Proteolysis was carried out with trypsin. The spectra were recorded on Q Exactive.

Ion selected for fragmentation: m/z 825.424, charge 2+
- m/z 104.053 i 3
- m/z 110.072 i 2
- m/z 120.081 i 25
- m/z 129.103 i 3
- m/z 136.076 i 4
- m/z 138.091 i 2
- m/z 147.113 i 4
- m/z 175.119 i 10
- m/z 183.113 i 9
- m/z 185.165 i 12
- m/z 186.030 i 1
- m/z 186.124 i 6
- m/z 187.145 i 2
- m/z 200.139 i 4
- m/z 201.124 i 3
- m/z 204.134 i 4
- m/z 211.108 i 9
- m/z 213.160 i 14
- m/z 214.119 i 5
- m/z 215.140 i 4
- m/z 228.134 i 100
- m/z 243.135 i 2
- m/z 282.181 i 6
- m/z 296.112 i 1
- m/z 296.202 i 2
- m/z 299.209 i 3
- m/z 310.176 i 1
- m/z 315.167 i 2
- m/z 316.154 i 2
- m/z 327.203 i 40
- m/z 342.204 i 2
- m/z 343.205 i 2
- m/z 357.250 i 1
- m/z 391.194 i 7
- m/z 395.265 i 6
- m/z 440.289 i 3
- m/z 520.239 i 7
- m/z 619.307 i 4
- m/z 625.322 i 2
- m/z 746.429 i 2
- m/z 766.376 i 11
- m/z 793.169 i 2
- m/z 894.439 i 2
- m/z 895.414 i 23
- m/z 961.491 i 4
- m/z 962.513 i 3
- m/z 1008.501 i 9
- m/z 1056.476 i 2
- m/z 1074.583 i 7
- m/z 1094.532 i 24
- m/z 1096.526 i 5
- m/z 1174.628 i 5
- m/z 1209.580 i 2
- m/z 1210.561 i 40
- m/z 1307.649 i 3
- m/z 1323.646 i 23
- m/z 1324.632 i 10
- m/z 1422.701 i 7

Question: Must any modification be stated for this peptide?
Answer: Yes. On the peptide: deamidation on Q11.

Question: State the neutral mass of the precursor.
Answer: That works out to 1648.833 Da: (m/z − 1.00728) × 2.

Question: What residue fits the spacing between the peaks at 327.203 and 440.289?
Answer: Measured gap 113.086 versus residue mass 113.084: a match to leucine or isoleucine (L/I).

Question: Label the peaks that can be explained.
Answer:
ion	m/z
immonium F	120.08
y1	175.12
SI-H2O internal	183.11
VL-CO internal	185.17
NV-CO internal	186.12
a2	200.14
SI internal	201.12
b2-NH3	211.11
VL internal	213.16
NV internal	214.12
IE-CO internal	215.14
b2	228.13
IE internal	243.14
a3	299.21
b3-NH3	310.18
LDS internal	316.15
b3	327.20
y3	391.19
b4	440.29
y4	520.24
y5	619.31
b6-NH3	625.32
y6	766.38
y7	895.41
y8	1008.50
y10	1210.56
y11	1323.65
y12	1422.70

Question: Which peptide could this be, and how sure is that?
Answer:
1) LNVLDSIEFVQ[Deamidated]SER: almost certain, 99%

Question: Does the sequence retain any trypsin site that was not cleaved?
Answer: No site was missed.

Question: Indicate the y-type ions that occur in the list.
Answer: y1, y3, y4, y5, y6, y7, y8, y10, y11 and y12.

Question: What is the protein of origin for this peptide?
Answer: Phenylalanine--tRNA ligase beta subunit (pheT, P17922), residues 636 to 649.